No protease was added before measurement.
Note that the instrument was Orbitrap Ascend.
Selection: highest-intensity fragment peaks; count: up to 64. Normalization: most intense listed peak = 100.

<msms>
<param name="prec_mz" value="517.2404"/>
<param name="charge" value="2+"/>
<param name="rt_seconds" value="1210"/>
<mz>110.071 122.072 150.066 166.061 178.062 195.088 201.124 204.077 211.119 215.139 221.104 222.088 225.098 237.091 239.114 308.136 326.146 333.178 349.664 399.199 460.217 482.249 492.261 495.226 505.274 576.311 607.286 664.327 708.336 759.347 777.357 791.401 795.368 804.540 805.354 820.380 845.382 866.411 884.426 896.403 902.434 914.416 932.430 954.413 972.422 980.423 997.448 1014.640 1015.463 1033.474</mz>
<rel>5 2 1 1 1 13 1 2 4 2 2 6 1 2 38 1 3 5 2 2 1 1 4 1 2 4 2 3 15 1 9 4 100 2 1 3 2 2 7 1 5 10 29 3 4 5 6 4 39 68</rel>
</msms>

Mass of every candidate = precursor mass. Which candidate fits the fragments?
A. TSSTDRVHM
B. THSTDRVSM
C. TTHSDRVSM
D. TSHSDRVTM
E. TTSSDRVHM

Answer: B

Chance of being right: 99%
Peak annotations: y2 +SM at 237.091 | y4 +RV at 492.261 | y5 +D at 607.286 | y6 +T at 708.336 | y7 +S at 795.368 | y8 +H at 932.430 | b2 +TH at 239.114 | b3 +S at 326.146 | b6(2+) +TDR at 349.664 | b7(2+) +V at 399.199 | b8 +S at 884.426 | y7-H2O at 777.357 | y8-H2O at 914.416 | b2-H2O at 221.104 | b3-H2O at 308.136 | b8-H2O at 866.411 | a2 at 211.119 | p at 1033.474 | int. HS at 225.098 | int. STDR at 460.217 | H immonium at 110.071